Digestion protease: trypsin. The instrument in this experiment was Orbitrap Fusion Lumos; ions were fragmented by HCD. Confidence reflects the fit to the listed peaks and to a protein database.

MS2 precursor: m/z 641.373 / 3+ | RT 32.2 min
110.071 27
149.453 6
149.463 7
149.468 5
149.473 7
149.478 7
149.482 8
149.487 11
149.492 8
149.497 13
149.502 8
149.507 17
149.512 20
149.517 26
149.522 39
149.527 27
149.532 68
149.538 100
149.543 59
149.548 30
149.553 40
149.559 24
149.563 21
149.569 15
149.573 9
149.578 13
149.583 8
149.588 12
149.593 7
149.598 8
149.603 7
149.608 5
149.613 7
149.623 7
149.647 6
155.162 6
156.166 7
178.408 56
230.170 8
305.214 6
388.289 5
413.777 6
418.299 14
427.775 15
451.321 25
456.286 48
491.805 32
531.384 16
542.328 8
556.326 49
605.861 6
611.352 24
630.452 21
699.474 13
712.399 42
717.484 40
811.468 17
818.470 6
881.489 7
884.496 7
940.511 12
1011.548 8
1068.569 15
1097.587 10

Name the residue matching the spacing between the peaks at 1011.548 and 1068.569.
The observed gap, 57.021, agrees with the residue mass of glycine (G), 57.021.

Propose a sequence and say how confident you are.
1. (tmtpro)-LLVSHGAEVTC(cam)K(tmtpro) - 99%

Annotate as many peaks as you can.
imm(H) 110.071
whole tag 305.214
b1 418.299
b5^2 427.775
y1 451.321
b6^2 456.286
b7^2 491.805
b2 531.384
b8^2 556.326
b9^2 605.861
y2 611.352
b3 630.452
b4-18 699.474
y3 712.399
b4 717.484
y4 811.468
y5 940.511
y6 1011.548
y7 1068.569